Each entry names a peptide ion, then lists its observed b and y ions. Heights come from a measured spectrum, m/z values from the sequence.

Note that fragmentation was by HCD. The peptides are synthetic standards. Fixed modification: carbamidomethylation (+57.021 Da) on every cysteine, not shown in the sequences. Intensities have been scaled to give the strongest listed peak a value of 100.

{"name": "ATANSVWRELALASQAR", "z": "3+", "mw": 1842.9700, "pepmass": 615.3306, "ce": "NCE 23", "peak_list": {"173.092": [21, "b2"],"175.119": [3, "y1"],"244.129": [1, "b3"],"246.156": [5, "y2"],"266.646": [2, "y5(2+)"],"323.188": [10, "y6(2+)"],"358.172": [6, "b4"],"358.706": [3, "y7(2+)"],"374.215": [8, "y3"],"415.248": [1, "y8(2+)"],"443.730": [5, "b8(2+)"],"445.204": [5, "b5"],"461.247": [50, "y4"],"508.251": [29, "b9(2+)"],"532.284": [77, "y5"],"544.273": [5, "b6"],"557.820": [12, "y10(2+)"],"564.793": [33, "b10(2+)"],"600.312": [50, "b11(2+)"],"645.368": [58, "y6"],"650.860": [46, "y11(2+)"],"656.854": [19, "b12(2+)"],"692.373": [11, "b13(2+)"],"700.394": [25, "y12(2+)"],"716.405": [58, "y7"],"730.352": [1, "b7"],"735.889": [3, "b14(2+)"],"743.910": [35, "y13(2+)"],"799.918": [1, "b15(2+)"],"800.931": [50, "y14(2+)"],"829.489": [3, "y8"],"835.436": [1, "b16(2+)"],"836.450": [100, "y15(2+)"],"886.453": [3, "b8"],"886.974": [7, "y16(2+)"],"958.532": [2, "y9"],"1015.496": [13, "b9"],"1128.580": [7, "b10"],"1199.617": [16, "b11"]}}

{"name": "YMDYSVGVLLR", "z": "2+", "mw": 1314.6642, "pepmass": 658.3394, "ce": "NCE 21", "peak_list": {"175.119": [10, "y1"],"288.203": [9, "y2"],"295.111": [36, "b2"],"401.287": [23, "y3"],"410.138": [32, "b3"],"500.355": [6, "y4"],"557.377": [52, "y5"],"573.201": [11, "b4"],"656.445": [21, "y6"],"660.233": [8, "b5"],"743.477": [48, "y7"],"759.302": [7, "b6"],"906.541": [27, "y8"],"915.392": [4, "b8"],"1021.568": [100, "y9"],"1152.608": [8, "y10"]}}

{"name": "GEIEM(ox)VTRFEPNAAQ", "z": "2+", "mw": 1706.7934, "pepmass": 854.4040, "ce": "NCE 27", "peak_list": {"147.076": [35, "y1"],"187.071": [4, "b2"],"218.114": [26, "y2"],"289.151": [6, "y3"],"300.155": [5, "b3"],"403.194": [1, "y4"],"429.198": [3, "b4"],"500.246": [70, "y5"],"540.263": [1, "b9(2+)"],"576.233": [3, "b5"],"604.784": [4, "b10(2+)"],"629.289": [3, "y6"],"653.311": [4, "b11(2+)"],"675.302": [3, "b6"],"710.332": [7, "b12(2+)"],"745.851": [30, "b13(2+)"],"776.349": [4, "b7"],"776.357": [4, "y7"],"781.369": [11, "b14(2+)"],"932.451": [18, "b8"],"932.458": [18, "y8"],"1033.506": [12, "y9"],"1079.519": [11, "b9"],"1132.575": [7, "y10"],"1208.562": [100, "b10"],"1279.610": [6, "y11"],"1305.614": [1, "b11"],"1408.653": [5, "y12"],"1419.657": [8, "b12"],"1490.694": [16, "b13"],"1561.732": [18, "b14"]}}

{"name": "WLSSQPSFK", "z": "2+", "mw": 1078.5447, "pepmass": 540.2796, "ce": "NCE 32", "peak_list": {"147.113": [7, "y1"],"294.181": [7, "y2"],"300.171": [13, "b2"],"381.213": [3, "y3"],"387.203": [2, "b3"],"474.235": [1, "b4"],"478.266": [57, "y4"],"606.325": [2, "y5"],"693.357": [15, "y6"],"780.389": [100, "y7"],"893.473": [33, "y8"]}}

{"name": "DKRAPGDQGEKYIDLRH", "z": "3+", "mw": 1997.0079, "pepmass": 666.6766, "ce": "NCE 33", "peak_list": {"156.077": [100, "y1"],"312.178": [3, "y2"],"370.688": [4, "b7(2+)"],"400.230": [5, "b3"],"425.262": [63, "y3"],"434.717": [4, "b8(2+)"],"463.228": [6, "b9(2+)"],"471.267": [4, "b4"],"472.769": [6, "y7(2+)"],"527.749": [12, "b10(2+)"],"540.289": [14, "y4"],"565.801": [6, "y9(2+)"],"591.797": [14, "b11(2+)"],"625.342": [10, "b6"],"629.831": [8, "y10(2+)"],"653.373": [22, "y5"],"673.328": [11, "b12(2+)"],"729.870": [12, "b13(2+)"],"740.369": [39, "b7"],"787.384": [27, "b14(2+)"],"816.436": [38, "y6"],"868.427": [5, "b8"],"925.449": [4, "b9"],"944.531": [9, "y7"],"1054.491": [16, "b10"]}}

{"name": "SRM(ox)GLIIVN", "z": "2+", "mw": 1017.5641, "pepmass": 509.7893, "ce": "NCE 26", "peak_list": {"133.061": [51, "y1"],"232.129": [39, "y2"],"244.140": [1, "b2"],"281.144": [1, "b5(2+)"],"337.686": [8, "b6(2+)"],"345.213": [4, "y3"],"391.176": [1, "b3"],"394.228": [20, "b7(2+)"],"443.763": [5, "b8(2+)"],"458.297": [1, "y4"],"561.281": [7, "b5"],"674.365": [55, "b6"],"787.449": [100, "b7"],"886.518": [45, "b8"]}}

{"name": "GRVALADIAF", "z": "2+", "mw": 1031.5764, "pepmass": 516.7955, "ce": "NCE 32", "peak_list": {"166.086": [30, "y1"],"214.130": [1, "b2"],"237.123": [13, "y2"],"284.682": [1, "b6(2+)"],"313.198": [1, "b3"],"342.195": [4, "b7(2+)"],"350.207": [1, "y3"],"384.235": [1, "b4"],"398.737": [1, "b8(2+)"],"497.319": [4, "b5"],"568.357": [5, "b6"],"683.383": [100, "b7"],"796.468": [28, "b8"],"867.505": [18, "b9"]}}

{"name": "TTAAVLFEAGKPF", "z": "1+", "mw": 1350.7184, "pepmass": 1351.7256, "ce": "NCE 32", "peak_list": {"263.139": [56, "y2"],"274.140": [24, "b3"],"345.177": [100, "b4"],"444.245": [88, "b5"],"519.293": [23, "y5"],"557.329": [27, "b6"],"704.398": [23, "b7"]}}

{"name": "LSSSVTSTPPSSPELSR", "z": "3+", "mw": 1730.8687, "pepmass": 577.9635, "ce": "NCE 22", "peak_list": {"175.119": [1, "y1"],"201.123": [9, "b2"],"301.169": [18, "y5(2+)"],"344.685": [4, "y6(2+)"],"375.235": [1, "y3"],"436.727": [3, "y8(2+)"],"474.256": [4, "b5"],"485.254": [100, "y9(2+)"],"504.278": [2, "y4"],"535.777": [4, "y10(2+)"],"601.330": [16, "y5"],"629.817": [3, "y12(2+)"],"679.352": [1, "y13(2+)"],"722.868": [1, "y14(2+)"],"763.383": [8, "b8"],"766.384": [4, "y15(2+)"],"775.394": [5, "y7"],"809.900": [3, "y16(2+)"],"872.447": [14, "y8"],"969.500": [8, "y9"],"1131.553": [2, "b12"]}}

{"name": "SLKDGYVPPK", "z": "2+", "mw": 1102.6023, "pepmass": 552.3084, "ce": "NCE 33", "peak_list": {"147.113": [8, "y1"],"201.123": [4, "b2"],"244.166": [34, "y2"],"329.218": [1, "b3"],"341.218": [100, "y3"],"440.287": [4, "y4"],"444.245": [6, "b4"],"452.250": [15, "y8(2+)"],"501.267": [1, "b5"],"508.792": [2, "y9(2+)"],"603.350": [1, "y5"],"660.372": [7, "y6"],"664.330": [8, "b6"],"763.398": [16, "b7"],"775.398": [17, "y7"],"860.451": [2, "b8"],"903.493": [14, "y8"]}}

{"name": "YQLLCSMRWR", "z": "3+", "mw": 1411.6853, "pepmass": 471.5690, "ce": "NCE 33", "peak_list": {"175.119": [11, "y1"],"292.129": [12, "b2"],"361.198": [2, "y2"],"368.190": [3, "y5(2+)"],"405.213": [2, "b3"],"448.205": [13, "y6(2+)"],"504.747": [25, "y7(2+)"],"561.289": [100, "y8(2+)"],"625.318": [32, "y9(2+)"],"735.372": [2, "y5"],"895.403": [2, "y6"],"896.400": [1, "b7"]}}

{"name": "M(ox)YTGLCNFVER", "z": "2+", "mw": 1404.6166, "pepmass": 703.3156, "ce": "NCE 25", "peak_list": {"175.119": [12, "y1"],"304.162": [17, "y2"],"311.106": [82, "b2"],"403.230": [15, "y3"],"412.154": [28, "b3"],"412.690": [3, "y6(2+)"],"469.175": [7, "b4"],"469.232": [2, "y7(2+)"],"497.742": [1, "y8(2+)"],"548.266": [14, "y9(2+)"],"550.298": [11, "y4"],"582.259": [9, "b5"],"629.798": [3, "y10(2+)"],"664.341": [21, "y5"],"742.290": [2, "b6"],"824.372": [62, "y6"],"856.333": [1, "b7"],"937.456": [17, "y7"],"994.477": [89, "y8"],"1003.401": [3, "b8"],"1095.525": [100, "y9"],"1102.470": [2, "b9"],"1231.512": [1, "b10"],"1258.589": [10, "y10"]}}